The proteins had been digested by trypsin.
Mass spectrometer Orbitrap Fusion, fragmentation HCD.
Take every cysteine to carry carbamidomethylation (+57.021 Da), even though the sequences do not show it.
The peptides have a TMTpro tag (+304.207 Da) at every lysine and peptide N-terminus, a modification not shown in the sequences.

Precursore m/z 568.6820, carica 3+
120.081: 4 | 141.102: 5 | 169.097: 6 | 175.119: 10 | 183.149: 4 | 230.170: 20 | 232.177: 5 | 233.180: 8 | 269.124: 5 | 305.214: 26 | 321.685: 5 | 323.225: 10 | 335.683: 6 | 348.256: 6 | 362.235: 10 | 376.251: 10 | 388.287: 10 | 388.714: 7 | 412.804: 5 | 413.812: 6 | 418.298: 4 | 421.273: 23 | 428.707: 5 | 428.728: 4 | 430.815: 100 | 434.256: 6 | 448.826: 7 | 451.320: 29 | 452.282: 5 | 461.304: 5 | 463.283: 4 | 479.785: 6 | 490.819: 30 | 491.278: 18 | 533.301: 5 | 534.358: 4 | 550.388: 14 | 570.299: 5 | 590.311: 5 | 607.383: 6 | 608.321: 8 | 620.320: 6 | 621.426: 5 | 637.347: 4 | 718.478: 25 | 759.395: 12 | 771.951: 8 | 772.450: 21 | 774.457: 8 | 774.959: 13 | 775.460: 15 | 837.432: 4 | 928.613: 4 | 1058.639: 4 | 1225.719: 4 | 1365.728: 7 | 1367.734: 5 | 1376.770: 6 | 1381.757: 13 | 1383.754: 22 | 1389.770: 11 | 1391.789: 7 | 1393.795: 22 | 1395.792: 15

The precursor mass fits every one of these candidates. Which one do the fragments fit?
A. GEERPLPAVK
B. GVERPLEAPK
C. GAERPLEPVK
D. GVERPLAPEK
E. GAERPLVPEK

The answer is GEERPLPAVK, option A. Matched b and y fragment ions: 10 for A, 3 for B, 3 for C, 3 for D and 2 for E.

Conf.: confident
Identified fragments:
| m/z | ion |
|---|---|
| 305.214 | whole tag |
| 362.235 | b_1+ |
| 388.714 | b_4++ |
| 428.728 | b_5-NH3++ |
| 451.320 | y_1+ |
| 463.283 | a_2+ |
| 491.278 | b_2+ |
| 533.301 | b_7-H2O++ |
| 550.388 | y_2+ |
| 607.383 | y_8++ |
| 620.320 | b_3+ |
| 621.426 | y_3+ |
| 718.478 | y_4+ |
| 759.395 | b_4-NH3+ |
| 928.613 | y_6+ |